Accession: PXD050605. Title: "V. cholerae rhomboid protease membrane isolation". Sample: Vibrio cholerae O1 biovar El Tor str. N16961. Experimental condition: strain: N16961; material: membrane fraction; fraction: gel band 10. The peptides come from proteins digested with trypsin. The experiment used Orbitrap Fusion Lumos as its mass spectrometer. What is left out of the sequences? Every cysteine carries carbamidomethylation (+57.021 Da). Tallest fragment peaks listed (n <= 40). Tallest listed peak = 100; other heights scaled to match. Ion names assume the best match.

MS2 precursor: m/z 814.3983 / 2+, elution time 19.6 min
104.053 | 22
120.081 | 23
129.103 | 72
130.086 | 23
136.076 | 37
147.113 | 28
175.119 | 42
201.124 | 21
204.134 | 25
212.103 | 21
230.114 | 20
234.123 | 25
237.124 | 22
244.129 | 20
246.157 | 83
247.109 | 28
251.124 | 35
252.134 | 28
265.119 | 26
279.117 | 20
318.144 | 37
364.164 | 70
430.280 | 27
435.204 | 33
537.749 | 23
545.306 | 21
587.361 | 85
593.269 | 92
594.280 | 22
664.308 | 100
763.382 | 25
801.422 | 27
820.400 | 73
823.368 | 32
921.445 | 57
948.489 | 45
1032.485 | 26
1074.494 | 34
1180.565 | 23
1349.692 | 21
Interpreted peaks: 948.489 -> y(8), 175.119 -> y(1), 251.124 -> a(2), 801.422 -> y(7), 120.081 -> imm. F, 104.053 -> imm. M, 1349.692 -> y(12), 279.117 -> b(2)
Top candidate: MFASDKFAQEQLGR (probable)
Molecular formula: C71H110N20O22S
Calculated mass: 1626.7824 Da
Precursor mass error: -0.2 ppm
Intensity explained: 16%
Cleavages seen: 4 of 13
Order not fixed by the main ion series: M1-F2, A3-K6, A8-G13